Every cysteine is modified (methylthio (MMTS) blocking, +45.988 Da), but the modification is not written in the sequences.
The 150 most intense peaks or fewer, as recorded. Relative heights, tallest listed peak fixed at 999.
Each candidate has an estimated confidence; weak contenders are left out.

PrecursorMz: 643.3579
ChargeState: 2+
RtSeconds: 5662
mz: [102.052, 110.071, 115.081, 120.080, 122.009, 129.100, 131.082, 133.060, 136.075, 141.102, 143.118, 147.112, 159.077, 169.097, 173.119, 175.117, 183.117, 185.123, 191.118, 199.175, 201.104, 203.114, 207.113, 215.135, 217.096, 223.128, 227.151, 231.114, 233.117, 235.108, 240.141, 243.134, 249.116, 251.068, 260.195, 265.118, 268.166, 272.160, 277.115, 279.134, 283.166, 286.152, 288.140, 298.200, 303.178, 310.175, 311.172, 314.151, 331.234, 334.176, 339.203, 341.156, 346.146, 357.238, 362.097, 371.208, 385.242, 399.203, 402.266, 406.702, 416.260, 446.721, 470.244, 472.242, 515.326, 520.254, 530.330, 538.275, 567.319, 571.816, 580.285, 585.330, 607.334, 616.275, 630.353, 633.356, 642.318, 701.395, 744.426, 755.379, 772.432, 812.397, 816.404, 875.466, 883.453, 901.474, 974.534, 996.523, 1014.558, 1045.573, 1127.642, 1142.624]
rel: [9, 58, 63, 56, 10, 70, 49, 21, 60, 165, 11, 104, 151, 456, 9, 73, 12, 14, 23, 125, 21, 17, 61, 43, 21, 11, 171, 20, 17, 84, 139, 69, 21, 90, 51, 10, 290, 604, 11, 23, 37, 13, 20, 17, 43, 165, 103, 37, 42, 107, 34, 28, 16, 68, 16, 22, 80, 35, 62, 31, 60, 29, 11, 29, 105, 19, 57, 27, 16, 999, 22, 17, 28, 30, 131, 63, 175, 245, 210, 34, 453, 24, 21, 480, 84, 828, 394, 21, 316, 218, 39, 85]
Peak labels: y1+ at 175.117, y2+ at 303.178, y3+ at 416.260, y4+ at 515.326, y5+ at 630.353, y6+ at 701.395, y7+ at 772.432, y8+ at 901.474, y9+ at 1014.558, y10+ at 1127.642, b2+ at 159.077, b3+ at 272.160, b4+ at 385.242, b6+ at 585.330, y2-NH3+ at 286.152, y8-H2O+ at 883.453, b6-H2O+ at 567.319, a2+ at 131.082
Shortlist:
  SALIEAADVIQR - 99%
Modifications: none
Molecular formula: C55H96N16O19
Theoretical neutral mass: 1284.7038 Da
Intensity explained: 35%
Bonds covered: 10 of 11
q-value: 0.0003
Source protein: Late embryogenesis abundant protein (HPBE_LOCUS12191, A0A3P8D4H1)
Taxon: Heligmosomoides polygyrus
Precursor neutral mass: 1284.701 Da
Order taken from the database: S1-A2

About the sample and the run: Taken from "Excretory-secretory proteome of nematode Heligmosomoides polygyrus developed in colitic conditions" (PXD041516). Sample organism: Heligmosomoides polygyrus bakeri. Conditions of this sample: material: excretory-secretory products; time: L4 stage (6 days post infection). The digestion used trypsin. Instrument used: LTQ Orbitrap Elite.